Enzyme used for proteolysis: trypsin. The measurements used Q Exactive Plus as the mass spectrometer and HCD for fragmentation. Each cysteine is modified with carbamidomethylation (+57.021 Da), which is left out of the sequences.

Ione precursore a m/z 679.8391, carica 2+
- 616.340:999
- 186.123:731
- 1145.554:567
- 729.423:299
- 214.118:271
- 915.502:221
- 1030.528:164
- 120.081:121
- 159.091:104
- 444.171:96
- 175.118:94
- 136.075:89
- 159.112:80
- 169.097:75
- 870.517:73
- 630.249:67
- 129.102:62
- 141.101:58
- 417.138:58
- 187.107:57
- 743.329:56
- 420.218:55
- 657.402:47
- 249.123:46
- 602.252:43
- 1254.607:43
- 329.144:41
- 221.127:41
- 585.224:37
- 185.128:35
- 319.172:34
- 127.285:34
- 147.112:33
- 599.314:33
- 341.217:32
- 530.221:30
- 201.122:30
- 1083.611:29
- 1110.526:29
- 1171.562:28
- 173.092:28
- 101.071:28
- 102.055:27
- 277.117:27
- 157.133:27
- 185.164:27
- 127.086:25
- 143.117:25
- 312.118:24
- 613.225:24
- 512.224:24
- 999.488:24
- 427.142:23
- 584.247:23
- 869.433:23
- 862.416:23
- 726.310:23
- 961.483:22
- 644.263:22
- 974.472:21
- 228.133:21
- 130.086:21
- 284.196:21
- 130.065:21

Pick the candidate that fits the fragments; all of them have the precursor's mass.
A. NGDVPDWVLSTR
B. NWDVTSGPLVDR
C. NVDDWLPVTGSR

Answer: C

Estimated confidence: confident, 99%
Peaks accounted for:
175.118 y1
319.172 y3
420.218 y4
616.340 y6
729.423 y7
915.502 y8
1030.528 y9
1145.554 y10
214.118 b2
329.144 b3
444.171 b4
630.249 b5
743.329 b6
599.314 y6-NH3
312.118 b3-NH3
427.142 b4-NH3
613.225 b5-NH3
726.310 b6-NH3
186.123 a2
602.252 a5
201.122 int(VT)
417.138 int(DDW)
530.221 int(DDWL)
159.091 imm(W)